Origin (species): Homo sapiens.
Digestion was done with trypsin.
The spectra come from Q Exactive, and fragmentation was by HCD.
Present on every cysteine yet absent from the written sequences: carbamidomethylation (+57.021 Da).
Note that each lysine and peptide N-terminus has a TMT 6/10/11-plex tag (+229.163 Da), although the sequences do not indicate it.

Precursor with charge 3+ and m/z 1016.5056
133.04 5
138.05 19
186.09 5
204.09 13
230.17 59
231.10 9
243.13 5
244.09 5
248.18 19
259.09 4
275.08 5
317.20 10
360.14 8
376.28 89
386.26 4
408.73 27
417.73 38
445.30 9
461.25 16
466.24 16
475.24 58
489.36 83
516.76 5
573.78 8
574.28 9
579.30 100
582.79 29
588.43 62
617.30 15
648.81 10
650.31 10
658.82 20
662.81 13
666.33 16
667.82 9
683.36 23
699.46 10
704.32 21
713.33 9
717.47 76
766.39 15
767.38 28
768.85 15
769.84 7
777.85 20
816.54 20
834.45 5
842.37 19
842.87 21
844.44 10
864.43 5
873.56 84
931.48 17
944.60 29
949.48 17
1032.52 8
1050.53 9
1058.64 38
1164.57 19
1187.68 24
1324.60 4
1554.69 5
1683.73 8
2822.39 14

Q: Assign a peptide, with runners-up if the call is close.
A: SFDSM(ox)ISTNCTEELENAGVEVLK (confidence 0.99)

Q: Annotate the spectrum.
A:
579.30  b3
376.28  y1
873.56  y6
489.36  y2
717.47  y4
588.43  y3
230.17  whole tag
1058.64  y8
944.60  y7
1187.68  y9
816.54  y5
1164.57  b9-CH4SO
949.48  b7-CH4SO
666.33  b4
699.46  y4-H2O
317.20  b1
231.10  TE internal
1050.53  b8-CH4SO
360.14  TEE internal
1683.73  b13-CH4SO
186.09  NA internal
275.08  NC internal
243.13  EL internal
1554.69  b12-CH4SO
133.04  immonium C(cam)
244.09  EN internal
1324.60  b10-CH4SO
259.09  EE internal

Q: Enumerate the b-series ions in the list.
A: b1, b3 and b4.

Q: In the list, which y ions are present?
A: y1, y2, y3, y4, y5, y6, y7, y8 and y9.